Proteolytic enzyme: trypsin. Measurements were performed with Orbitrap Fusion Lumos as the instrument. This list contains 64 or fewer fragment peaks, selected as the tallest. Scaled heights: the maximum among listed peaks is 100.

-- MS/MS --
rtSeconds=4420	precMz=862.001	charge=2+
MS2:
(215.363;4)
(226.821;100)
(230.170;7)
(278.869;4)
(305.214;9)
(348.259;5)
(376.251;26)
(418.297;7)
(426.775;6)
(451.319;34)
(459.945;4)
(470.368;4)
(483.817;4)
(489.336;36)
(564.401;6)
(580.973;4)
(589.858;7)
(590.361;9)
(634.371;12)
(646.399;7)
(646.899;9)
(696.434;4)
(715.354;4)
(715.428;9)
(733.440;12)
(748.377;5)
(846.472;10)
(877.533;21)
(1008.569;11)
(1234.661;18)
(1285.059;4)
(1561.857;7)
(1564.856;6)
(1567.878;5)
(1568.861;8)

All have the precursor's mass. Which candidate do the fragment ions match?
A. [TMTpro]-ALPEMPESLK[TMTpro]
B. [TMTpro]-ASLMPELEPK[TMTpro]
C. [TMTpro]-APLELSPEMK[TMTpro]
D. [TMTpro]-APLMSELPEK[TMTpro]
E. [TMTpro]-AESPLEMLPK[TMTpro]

Result: A, [TMTpro]-ALPEMPESLK[TMTpro]. In terms of matched b and y ions, the counts are 9 for A, 2 for B, 4 for C, 2 for D and 2 for E.

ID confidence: high, 99%
Fragment assignments:
451.319  y1
564.401  y2
877.533  y5
1008.569  y6
1234.661  y8
376.251  b1
489.336  b2
715.428  b4
846.472  b5
348.259  a1
305.214  intact tag